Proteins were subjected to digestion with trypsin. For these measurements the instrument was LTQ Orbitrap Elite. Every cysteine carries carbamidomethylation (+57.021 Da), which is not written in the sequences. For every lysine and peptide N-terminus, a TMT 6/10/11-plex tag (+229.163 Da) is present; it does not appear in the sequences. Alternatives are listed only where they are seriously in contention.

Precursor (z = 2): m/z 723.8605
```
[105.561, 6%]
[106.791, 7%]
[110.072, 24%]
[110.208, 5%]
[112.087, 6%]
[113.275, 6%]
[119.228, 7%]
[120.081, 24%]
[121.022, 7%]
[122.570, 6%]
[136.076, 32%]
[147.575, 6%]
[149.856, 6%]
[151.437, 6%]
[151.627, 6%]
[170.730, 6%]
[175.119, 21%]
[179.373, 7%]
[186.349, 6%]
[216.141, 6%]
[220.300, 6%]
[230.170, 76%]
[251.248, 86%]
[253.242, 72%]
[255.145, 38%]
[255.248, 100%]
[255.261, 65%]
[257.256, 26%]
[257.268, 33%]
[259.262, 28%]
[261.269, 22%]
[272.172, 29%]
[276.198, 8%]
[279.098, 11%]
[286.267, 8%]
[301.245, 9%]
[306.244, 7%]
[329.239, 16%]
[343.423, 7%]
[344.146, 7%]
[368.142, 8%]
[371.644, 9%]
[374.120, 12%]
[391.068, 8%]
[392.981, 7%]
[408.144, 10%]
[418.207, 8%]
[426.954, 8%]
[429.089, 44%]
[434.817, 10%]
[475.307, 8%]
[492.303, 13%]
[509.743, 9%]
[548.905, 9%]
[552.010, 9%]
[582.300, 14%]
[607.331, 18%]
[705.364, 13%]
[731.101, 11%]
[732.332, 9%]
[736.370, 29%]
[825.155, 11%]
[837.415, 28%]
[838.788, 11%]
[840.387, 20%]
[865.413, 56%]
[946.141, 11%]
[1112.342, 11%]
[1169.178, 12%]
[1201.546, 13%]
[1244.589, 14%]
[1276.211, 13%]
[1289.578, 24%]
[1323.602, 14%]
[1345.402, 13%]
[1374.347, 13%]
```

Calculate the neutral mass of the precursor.
It comes to 1445.706 Da, via (m/z − 1.00728) × 2.

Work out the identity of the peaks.
R-NH3 immonium (112.087), F immonium (120.081), Y immonium (136.076), y1 (175.119), intact tag (230.170), y2-NH3 (255.145), y2 (272.172), a1 (301.245), b1 (329.239), int. DEE (374.120), y3-NH3 (418.207), b2 (492.303), y4 (582.300), b3 (607.331), b4 (736.370), a5 (837.415), y6 (840.387), b5 (865.413)

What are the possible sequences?
VYDEEFYPR (confident, 99%)

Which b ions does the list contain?
b1, b2, b3, b4 and b5.

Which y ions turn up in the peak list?
y1, y2, y4 and y6.

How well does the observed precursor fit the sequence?
Using the theoretical m/z of 723.8588, one obtains an error of +2.4 ppm.

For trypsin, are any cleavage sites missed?
Zero missed sites.